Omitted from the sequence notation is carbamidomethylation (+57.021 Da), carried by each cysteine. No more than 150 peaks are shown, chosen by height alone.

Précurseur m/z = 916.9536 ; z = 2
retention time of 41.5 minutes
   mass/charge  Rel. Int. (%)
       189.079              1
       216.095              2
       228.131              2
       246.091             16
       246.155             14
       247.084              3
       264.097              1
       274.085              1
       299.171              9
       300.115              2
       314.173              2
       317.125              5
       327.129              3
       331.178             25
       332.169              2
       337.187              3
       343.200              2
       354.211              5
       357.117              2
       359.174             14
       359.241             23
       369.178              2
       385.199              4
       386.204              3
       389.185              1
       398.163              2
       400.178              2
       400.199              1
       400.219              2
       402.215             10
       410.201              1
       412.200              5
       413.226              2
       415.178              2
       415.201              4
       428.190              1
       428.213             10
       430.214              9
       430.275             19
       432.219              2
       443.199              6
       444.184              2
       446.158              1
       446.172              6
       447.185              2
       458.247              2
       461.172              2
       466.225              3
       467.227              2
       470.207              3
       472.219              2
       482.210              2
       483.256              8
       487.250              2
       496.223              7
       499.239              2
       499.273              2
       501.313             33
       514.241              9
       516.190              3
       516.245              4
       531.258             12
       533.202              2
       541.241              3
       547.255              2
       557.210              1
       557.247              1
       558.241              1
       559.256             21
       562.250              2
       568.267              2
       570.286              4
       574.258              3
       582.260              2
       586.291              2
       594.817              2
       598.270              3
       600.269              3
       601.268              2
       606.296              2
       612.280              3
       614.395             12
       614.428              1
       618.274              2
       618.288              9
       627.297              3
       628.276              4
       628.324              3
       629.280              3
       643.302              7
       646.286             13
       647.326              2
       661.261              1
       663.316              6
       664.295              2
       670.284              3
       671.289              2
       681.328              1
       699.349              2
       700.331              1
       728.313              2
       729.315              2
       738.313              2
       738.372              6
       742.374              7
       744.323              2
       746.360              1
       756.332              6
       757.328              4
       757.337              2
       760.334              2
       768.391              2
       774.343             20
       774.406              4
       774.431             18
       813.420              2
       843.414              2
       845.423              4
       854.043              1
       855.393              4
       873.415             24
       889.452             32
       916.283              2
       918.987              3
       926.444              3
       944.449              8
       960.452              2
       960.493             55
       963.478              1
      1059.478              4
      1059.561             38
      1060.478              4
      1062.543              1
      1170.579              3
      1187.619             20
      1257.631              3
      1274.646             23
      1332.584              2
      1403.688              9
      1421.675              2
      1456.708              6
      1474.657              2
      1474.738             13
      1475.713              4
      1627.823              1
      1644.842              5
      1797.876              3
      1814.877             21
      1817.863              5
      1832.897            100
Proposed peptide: MGGIAESQVADCIAAIAR 0.99
Mods: only the fixed ones
Formula: C75H129N23O26S2
Monoisotopic mass: 1831.8921 Da
Error: +0.3 ppm
Share of listed intensity explained: 69%
Backbone bonds with an ion: 15 of 17
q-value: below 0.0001
Measured neutral mass: 1831.893 Da
Order not shown by the fragments: M1-G2, A17-R18
Assigned peaks: 246.091: b3 | 246.155: y2 | 299.171: internal-QVA | 314.173: internal-IAE | 331.178: a4 | 359.174: b4 | 359.241: y3 | 386.204: internal-SQVA | 402.215: a5 | 412.200: b5-H2O | 430.214: b5 | 430.275: y4 | 446.172: internal-VADC | 501.313: y5 | 531.258: a6 | 541.241: b6-H2O | 559.256: b6 | 614.395: y6 | 618.288: a7 | 628.276: b7-H2O | 646.286: b7 | 756.332: b8-H2O | 757.337: b8-H2O isotope | 774.343: b8 | 774.431: y7 | 845.423: a9 | 855.393: b9-H2O | 873.415: b9 | 889.452: y8 | 926.444: b10-H2O | 944.449: b10 | 960.493: y9 | 1059.478: b11 | 1059.561: y10 | 1060.478: b11 isotope | 1170.579: y11-NH3 | 1187.619: y11 | 1257.631: y12-NH3 | 1274.646: y12 | 1332.584: b13 | 1403.688: y13 | 1456.708: y14-H2O | 1474.657: b15 | 1474.738: y14 | 1627.823: y16-NH3 | 1644.842: y16 | 1832.897: prec

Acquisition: The sample was obtained from Caulobacter vibrioides NA1000. Sample conditions: strain: NA1000; material: whole cells. For digestion, trypsin was used. Spectra were acquired on timsTOF Pro.